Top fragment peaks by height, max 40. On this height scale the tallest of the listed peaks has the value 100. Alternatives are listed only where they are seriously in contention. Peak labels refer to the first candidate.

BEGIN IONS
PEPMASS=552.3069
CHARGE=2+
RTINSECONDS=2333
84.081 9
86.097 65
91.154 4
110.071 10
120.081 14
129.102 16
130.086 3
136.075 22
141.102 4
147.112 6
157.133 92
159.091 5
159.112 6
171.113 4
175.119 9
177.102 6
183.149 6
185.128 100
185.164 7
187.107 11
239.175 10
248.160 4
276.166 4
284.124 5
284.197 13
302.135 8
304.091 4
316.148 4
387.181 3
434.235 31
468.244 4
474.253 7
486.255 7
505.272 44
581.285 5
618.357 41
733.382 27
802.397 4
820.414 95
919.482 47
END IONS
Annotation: 175.119 y1 | 276.166 y2 | 434.235 y4 | 505.272 y5 | 618.357 y6 | 733.382 y7 | 820.414 y8 | 919.482 y9 | 185.128 b2 | 284.197 b3 | 486.255 b5 | 802.397 y8-H2O | 468.244 b5-H2O | 157.133 a2 | 159.112 internal-VS-CO | 187.107 internal-VS | 284.124 internal-VSD-H2O | 302.135 internal-VSD | 316.148 internal-SDI | 86.097 immonium L/I
Best hit: ALVSDIAGTTR (0.95); or AIVSDIAGTTR (0.05)
These differ only by I and L, which have the same mass.
Modifications: none | Elemental formula: C46H82N14O17 | Calculated monoisotopic mass: 1102.5982 Da | Precursor error: +0.9 ppm | Explained intensity: 80% | Bonds covered: 8 of 10 | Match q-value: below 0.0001 | Measured neutral mass: 1102.599 Da | Order not shown by the fragments: A1-L2, G8-T9

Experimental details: Source organism: Maribacter sp. MAR_2009_72. The study asks how particle-associated Maribacter strains degrade laminarin without a canonical polysaccharide utilization locus. Maribacter sp. MAR_2009_72 was grown on limiting casamino acids alone or with added laminarin, glucose or galactose, in triplicate cultures, and whole-cell proteomes were compared. Conditions of this sample: strain: MAR_2009_72 (DSM 29384); material: cells; medium: HaHa_100V with 0.3 g/L casamino acids; treatment: galactose; dose: 2 g/L; time: harvest at OD600 0.25. Protease for the digest: trypsin. MS instrument: Q Exactive HF | fragmentation: HCD.